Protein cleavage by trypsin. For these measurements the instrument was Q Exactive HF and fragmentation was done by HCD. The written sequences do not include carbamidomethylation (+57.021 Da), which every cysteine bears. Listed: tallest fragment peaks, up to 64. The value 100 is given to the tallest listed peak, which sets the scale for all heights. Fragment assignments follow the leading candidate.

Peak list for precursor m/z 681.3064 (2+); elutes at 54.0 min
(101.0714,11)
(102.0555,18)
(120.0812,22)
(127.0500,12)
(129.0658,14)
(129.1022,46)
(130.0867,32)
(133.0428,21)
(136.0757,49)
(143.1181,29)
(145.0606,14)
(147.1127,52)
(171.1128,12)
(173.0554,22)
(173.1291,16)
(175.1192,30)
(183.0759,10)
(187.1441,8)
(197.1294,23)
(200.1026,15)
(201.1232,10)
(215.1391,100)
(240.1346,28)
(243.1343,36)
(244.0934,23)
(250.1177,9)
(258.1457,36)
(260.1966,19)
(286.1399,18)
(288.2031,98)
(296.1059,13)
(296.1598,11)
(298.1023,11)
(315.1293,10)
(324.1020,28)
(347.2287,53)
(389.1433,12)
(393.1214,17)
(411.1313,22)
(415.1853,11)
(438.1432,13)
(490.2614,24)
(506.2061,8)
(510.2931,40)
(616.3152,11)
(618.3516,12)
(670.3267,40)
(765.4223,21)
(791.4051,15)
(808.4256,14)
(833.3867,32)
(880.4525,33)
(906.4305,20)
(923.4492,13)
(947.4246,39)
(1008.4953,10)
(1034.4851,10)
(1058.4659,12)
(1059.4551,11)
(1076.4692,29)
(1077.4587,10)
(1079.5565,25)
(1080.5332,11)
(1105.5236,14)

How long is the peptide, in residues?
11 residues in total.

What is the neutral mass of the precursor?
From (m/z − 1.00728) × 2 we get 1360.598 Da.

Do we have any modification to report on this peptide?
Yes, it bears deamidation on N1.

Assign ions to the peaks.
y1	147.1127
y2	260.1966
y3	347.2287
y4	510.2931
y5	670.3267
y6	833.3867
y7	947.4246
y8	1076.4692
b2	173.0554
b3	286.1399
b4	415.1853
y1-H2O	129.1022
y1-NH3	130.0867
y8-H2O	1058.4659
a2	145.0606
a3	258.1457
int CYS-H2O	393.1214
int CYS	411.1313
int NYC	438.1432
immonium E	102.0555
immonium C(cam)	133.0428
immonium Y	136.0757

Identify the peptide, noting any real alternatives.
N(+0.98)GLENYCYSLK
Confidence: 98%